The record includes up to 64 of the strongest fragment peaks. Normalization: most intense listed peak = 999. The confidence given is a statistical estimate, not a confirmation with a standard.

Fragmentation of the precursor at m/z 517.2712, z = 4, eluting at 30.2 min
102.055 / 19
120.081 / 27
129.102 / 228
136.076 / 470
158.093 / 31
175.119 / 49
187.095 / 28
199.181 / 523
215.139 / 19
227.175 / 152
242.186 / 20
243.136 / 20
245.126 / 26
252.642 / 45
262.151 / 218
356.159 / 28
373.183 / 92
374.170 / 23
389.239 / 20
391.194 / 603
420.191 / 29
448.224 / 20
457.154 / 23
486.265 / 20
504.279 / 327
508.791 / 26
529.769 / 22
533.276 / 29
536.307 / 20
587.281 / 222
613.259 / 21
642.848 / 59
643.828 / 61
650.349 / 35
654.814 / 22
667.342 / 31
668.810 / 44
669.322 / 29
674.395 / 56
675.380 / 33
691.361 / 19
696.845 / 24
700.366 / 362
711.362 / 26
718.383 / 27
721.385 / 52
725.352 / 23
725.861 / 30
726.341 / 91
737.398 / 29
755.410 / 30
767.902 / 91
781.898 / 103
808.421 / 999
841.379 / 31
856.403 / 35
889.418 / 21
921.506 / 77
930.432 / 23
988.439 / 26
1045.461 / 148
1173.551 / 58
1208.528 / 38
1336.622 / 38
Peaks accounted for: 175.119 -> y1 +R, 262.151 -> y2 +S, 391.194 -> y3 +E, 504.279 -> y4 +L, 252.642 -> y4^2, 667.342 -> y5 +Y, 696.845 -> y11^2, 856.403 -> y14^2 +GFD, 227.175 -> b2 +LL, 674.395 -> b6, 642.848 -> b11^2, 700.366 -> b12^2 +D, 781.898 -> b13^2 +Y, 158.093 -> y1-17, 245.126 -> y2-17, 373.183 -> y3-18, 374.170 -> y3-17, 187.095 -> y3-18^2, 486.265 -> y4-18, 691.361 -> b12-18^2, 199.181 -> a2, 215.139 -> int(LE-28), 242.186 -> int(LK), 243.136 -> int(LE), 457.154 -> int(PEDD), 102.055 -> imm. E, 120.081 -> imm. F, 136.076 -> imm. Y
Assignment: LLKGFDIRPEDDYLESR (high, 99%)
Modified residues: none
Explained intensity: 55%
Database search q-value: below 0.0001
Precursor neutral mass: 2065.056 Da
Stretches of unproven order: G4-D6, I7-D11
Further peaks fit a co-eluting peptide: LISANFLEK/2 at m/z 517.80, with 389.239 -> y3, 536.307 -> y4, 650.349 -> y5, 721.385 -> y6, 808.421 -> y7, 921.506 -> y8

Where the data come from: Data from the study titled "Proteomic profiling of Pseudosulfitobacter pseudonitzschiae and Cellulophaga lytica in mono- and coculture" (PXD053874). Organisms in this study: Cellulophaga lytica and Pseudosulfitobacter pseudonitzschiae. Sample details: material: cells from agar colonies; medium: RMAR agar (1.2% agar). Proteins were subjected to digestion with trypsin. The instrument in this experiment was Orbitrap Exploris 480; ions were fragmented by HCD.